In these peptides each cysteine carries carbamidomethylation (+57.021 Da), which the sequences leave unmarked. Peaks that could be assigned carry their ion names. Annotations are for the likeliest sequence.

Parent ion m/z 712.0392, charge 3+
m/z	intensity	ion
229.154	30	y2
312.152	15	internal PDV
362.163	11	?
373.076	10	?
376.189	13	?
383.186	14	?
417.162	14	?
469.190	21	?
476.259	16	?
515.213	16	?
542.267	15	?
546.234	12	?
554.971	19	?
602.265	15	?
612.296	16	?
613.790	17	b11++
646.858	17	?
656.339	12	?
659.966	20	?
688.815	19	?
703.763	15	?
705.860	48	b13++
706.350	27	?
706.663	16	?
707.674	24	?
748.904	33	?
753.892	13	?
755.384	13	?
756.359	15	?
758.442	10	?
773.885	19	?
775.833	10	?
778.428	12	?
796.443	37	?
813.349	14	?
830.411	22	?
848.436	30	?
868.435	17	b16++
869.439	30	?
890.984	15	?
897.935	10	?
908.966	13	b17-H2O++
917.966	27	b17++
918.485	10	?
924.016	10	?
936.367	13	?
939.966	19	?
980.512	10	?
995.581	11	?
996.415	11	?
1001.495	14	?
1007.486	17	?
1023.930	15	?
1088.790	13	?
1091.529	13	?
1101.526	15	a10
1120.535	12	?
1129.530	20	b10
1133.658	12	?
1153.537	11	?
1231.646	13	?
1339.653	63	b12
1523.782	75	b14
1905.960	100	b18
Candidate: TMTFHGHGFLPLALPDVAPI [85%]
Mods: none | Precursor error: -5.8 ppm | Bond coverage: 8 of 19 | Termini: one end was not made by the enzyme | Order not fixed by the main ion series: T1-L10, P15-D16, P19-I20

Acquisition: Taxonomy: Mus musculus. Sample conditions: material: sperm from caudal epididymis; time: 8 weeks old; multiplexed genotypes: Tmem232 knockout and wild type. Enzyme: trypsin. Acquisition instrument: timsTOF Pro. Multiply charged fragments may be listed at their singly charged m/z, since the data were charge-deconvoluted.